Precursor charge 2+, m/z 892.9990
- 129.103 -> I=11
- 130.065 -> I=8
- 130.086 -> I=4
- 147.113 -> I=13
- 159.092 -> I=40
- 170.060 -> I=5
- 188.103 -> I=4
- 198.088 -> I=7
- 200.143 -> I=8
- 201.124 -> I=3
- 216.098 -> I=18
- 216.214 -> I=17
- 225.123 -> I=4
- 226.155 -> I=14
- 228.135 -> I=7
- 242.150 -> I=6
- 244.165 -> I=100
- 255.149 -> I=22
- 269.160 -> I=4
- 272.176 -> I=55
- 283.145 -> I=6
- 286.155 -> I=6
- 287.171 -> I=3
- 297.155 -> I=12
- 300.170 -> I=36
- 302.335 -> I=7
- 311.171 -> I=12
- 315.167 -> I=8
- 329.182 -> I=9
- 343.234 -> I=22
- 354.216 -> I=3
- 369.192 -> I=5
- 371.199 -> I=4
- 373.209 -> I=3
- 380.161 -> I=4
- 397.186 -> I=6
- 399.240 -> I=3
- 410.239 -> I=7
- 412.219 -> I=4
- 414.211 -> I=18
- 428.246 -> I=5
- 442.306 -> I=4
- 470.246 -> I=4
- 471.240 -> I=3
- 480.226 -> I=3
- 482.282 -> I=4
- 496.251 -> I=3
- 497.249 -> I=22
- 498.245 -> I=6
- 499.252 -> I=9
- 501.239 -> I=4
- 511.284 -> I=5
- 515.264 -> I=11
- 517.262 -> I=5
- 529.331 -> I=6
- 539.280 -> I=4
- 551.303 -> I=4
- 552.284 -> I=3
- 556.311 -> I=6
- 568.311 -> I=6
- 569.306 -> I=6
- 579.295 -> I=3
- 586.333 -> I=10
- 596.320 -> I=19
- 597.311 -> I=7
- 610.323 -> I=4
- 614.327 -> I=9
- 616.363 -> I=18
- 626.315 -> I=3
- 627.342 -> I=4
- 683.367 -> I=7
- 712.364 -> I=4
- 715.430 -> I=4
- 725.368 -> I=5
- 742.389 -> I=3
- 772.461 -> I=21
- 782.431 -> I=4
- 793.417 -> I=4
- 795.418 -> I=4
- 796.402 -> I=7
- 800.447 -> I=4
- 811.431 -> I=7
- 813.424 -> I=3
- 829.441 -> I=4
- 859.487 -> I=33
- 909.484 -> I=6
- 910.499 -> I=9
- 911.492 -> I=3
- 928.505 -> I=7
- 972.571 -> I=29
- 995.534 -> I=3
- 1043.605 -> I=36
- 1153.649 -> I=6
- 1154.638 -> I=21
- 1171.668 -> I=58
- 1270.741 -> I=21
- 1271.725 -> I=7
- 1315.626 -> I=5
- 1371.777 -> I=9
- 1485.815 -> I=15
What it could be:
1) WLNTVQALSGVSSVVPK: near certain
Mods: none; Formula: C81H133N21O24; Matched intensity: 74%; Precursor neutral mass: 1783.983 Da
Labelled peaks:
147.113  y1
244.165  y2
343.234  y3
442.306  y4
529.331  y5
616.363  y6
715.430  y7
772.461  y8
859.487  y9
972.571  y10
1043.605  y11
1171.668  y12
586.333  y12++
1270.741  y13
1371.777  y14
1485.815  y15
300.170  b2
414.211  b3
515.264  b4
614.327  b5
742.389  b6
813.424  b7
129.103  y1-H2O
130.086  y1-NH3
226.155  y2-H2O
1153.649  y12-H2O
1154.638  y12-NH3
397.186  b3-NH3
497.249  b4-H2O
596.320  b5-H2O
597.311  b5-NH3
725.368  b6-NH3
795.418  b7-H2O
796.402  b7-NH3
909.484  b8-NH3
995.534  b9-H2O
272.176  a2
188.103  internal NT-CO
198.088  internal NT-H2O
201.124  internal TV
216.098  internal NT
228.135  internal LN
297.155  internal NTV-H2O
311.171  internal LNT-H2O
315.167  internal NTV
329.182  internal LNT
373.209  internal VSSV
428.246  internal LNTV
159.092  imm. W

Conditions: Sampled organism(s): Giardia duodenalis assemblage B. Sample conditions: strain: WBC6; material: trophozoites; genotype: wild type (untransfected); medium: modified TYI-S-33. The peptides come from proteins digested with trypsin. Fragment spectra were generated by HCD and measured on Q Exactive HF.